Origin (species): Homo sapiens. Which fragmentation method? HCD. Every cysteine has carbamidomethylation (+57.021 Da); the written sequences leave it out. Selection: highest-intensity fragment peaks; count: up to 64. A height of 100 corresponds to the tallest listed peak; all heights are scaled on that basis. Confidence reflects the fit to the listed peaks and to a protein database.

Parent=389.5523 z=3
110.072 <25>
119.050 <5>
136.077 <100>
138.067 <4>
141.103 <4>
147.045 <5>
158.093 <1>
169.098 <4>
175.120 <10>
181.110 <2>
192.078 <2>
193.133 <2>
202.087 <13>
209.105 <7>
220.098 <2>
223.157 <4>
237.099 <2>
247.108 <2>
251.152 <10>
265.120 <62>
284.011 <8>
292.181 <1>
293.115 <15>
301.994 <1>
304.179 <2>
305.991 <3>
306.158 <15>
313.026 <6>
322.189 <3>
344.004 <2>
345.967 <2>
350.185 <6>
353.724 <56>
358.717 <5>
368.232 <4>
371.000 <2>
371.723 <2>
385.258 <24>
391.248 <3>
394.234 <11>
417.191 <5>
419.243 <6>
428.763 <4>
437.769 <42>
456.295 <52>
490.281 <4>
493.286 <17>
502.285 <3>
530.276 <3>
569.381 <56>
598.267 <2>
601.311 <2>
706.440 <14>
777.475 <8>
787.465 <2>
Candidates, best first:
#1 YEPAHLAPLR (prob. 0.99)
Modified residues: none
Theoretical neutral mass: 1165.6244 Da
Precursor error: +9.1 ppm
Explained intensity: 84%
Bond coverage: 8 of 9
Protein's organism: Homo sapiens
Measured neutral mass: 1165.635 Da
Residues whose order the peaks leave open: P8-L9
Interpreted peaks:
mz,ion
110.072,Imm-H
136.077,Imm-Y
141.103,internal-PA-CO
158.093,y(1)-NH3
169.098,internal-PA
175.120,y(1)
181.110,internal-AH-CO
193.133,y(3)++
209.105,internal-AH
223.157,internal-HL-CO
251.152,internal-HL
265.120,a(2)
292.181,y(8)+++
293.115,b(2)
306.158,internal-PAH
322.189,internal-AHL
353.724,y(6)++
368.232,y(3)-NH3
385.258,y(3)
419.243,internal-PAHL
437.769,y(8)++
456.295,y(4)
490.281,internal-PAHLA
493.286,y(9)-H2O++
502.285,y(9)++
569.381,y(5)
598.267,b(5)
706.440,y(6)
777.475,y(7)